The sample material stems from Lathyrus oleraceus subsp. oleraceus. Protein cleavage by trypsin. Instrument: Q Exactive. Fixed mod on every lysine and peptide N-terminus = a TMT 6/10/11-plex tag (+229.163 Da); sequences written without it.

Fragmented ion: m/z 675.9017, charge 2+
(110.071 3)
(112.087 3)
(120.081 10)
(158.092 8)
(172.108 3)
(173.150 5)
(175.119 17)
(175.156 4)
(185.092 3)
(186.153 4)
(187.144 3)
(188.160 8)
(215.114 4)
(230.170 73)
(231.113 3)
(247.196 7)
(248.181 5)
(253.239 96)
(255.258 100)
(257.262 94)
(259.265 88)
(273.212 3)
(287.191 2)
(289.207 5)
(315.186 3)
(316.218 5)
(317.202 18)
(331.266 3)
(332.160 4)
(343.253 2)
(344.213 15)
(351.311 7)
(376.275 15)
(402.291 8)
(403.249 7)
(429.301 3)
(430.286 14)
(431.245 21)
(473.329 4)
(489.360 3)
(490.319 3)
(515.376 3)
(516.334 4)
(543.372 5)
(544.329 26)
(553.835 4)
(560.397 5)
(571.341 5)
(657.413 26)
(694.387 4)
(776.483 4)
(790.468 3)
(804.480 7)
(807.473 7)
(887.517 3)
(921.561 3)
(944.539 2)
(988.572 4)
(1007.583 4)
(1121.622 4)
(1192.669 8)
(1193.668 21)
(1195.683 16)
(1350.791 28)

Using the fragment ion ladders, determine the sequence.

The precursor appears at m/z 675.9017 with charge 2+; its neutral mass is 1349.789 Da.

y-ion ladder, read starting at the C-terminus, from H2O plus a proton (19.018):
y1 175.119: +156.101 = R
y ion 694.387: +519.268 = an unresolved gap
y ion 807.473: +113.086 = L/I
y ion 1007.583: +200.110 = possibly L/I + S, or T + V (order not shown)
Last y -> MH+ (whole peptide): 343.21 = N with the terminal +229.16

b ions in order from the N-terminus, measured from a proton (1.007):
b1 344.213: +343.206 = N with the terminal +229.16
b2 431.245: +87.032 = S
b3 544.329: +113.084 = L/I
b4 657.413: +113.084 = L/I
b5 804.480: +147.067 = F

Given the precursor mass, the b ion at 804.480 and the y ion at 175.119 break bonds that are 372.20 apart: an unresolved gap

Reading, N- to C-terminus: NSLLF{372.20}R (unresolved stretches are given as masses). Each L may be isoleucine.

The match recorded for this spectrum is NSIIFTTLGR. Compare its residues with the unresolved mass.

TTLG weighs 372.201, for the gap of 372.20.
Peptide mass: 1349.787 Da (calculated).

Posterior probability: 0.99
Ion assignments:
  230.170 whole tag
  1350.791 precursor
  544.329 b3
  657.413 b4
  431.245 b2
  175.119 y1
  344.213 b1
  120.081 imm. F
  158.092 y1-NH3
  804.480 b5
  807.473 y7
  403.249 a2
  316.218 a1
  516.334 a3
  694.387 y6
  776.483 a5
  215.114 y2-NH3
  988.572 b7-H2O
  1007.583 y9
  112.087 imm. R-NH3
  887.517 b6-H2O